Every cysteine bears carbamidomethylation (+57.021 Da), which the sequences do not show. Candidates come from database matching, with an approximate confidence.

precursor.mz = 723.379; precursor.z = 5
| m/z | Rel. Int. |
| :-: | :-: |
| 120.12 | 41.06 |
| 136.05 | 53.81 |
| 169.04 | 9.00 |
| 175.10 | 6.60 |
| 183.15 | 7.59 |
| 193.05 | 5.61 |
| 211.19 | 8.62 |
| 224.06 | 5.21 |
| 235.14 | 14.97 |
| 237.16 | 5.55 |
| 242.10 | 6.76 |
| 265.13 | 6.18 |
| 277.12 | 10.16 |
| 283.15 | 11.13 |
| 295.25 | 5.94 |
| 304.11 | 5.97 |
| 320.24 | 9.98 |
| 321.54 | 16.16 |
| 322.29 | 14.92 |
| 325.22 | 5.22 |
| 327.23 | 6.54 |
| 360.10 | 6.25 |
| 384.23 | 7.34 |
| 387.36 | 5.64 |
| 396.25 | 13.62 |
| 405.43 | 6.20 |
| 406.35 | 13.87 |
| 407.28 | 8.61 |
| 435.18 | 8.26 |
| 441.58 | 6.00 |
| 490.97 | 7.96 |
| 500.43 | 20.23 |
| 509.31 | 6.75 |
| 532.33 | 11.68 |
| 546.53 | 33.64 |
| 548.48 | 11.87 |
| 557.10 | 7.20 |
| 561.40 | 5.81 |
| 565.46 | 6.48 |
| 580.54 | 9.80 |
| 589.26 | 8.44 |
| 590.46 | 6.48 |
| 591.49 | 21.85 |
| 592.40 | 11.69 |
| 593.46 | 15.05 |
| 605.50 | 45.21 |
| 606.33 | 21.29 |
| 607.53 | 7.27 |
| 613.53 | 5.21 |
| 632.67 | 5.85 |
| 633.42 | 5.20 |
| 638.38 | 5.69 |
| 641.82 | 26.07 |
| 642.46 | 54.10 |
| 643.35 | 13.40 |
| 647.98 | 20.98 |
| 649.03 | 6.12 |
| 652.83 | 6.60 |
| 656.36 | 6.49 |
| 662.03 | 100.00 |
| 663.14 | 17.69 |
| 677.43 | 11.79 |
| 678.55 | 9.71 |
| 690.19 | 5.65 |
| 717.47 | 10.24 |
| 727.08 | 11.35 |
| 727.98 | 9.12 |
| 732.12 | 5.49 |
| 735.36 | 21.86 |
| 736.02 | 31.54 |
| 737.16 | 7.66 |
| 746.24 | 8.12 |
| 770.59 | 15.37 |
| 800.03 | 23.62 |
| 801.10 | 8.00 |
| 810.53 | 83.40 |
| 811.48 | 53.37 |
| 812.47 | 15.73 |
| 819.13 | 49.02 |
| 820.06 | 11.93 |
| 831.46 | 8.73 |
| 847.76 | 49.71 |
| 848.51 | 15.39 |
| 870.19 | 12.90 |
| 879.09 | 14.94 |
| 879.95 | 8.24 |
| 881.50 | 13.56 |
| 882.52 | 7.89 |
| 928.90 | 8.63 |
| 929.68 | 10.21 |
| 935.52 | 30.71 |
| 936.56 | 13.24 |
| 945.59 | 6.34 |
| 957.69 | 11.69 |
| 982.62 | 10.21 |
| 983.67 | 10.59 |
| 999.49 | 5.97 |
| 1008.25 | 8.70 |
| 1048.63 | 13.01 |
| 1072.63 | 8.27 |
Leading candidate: RYPDGKPGGAPILFETGYGPSGLPHIGTFNEVLR
Probability correct: 0.99
Mods: none; Calculated mass: 3611.8525 Da; Neutral mass: 3611.859 Da; Order not shown by the fragments: R1-Y2, P3-D4, P7-A10, P11-I12, S21-L23, G27-E31, V32-L33
What each peak is: b13++ at 662.03; b24+++ at 810.53; Y immonium at 136.05; y16++ at 847.76; y15++ at 819.13; b12++ at 605.50; F immonium at 120.12; y8 at 935.52; y11++ at 641.82; b15++ at 800.03; b14++ at 735.36; b10++ at 500.43; y14++ at 770.59; y10++ at 593.46; b17++ at 879.09; y8 M+1 at 936.56; y9 at 1048.63; b17-H2O++ at 870.19; y18++ at 957.69; b4 at 532.33; b6 at 717.47; b2 at 320.24; y19++ at 1008.25; y17++ at 928.90; b5 at 589.26; y1 at 175.10; b10 at 999.49; b5++ at 295.25; y3 at 387.36

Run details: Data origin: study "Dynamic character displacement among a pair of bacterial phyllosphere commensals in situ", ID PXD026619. The study's record names Rhizobium sp. Leaf68 and Sphingomonas sp. Leaf257. Digestion enzyme: trypsin. Acquisition details: instrument Orbitrap Fusion, fragmentation HCD. Low-resolution MS/MS; allow 0.5 m/z on fragment masses.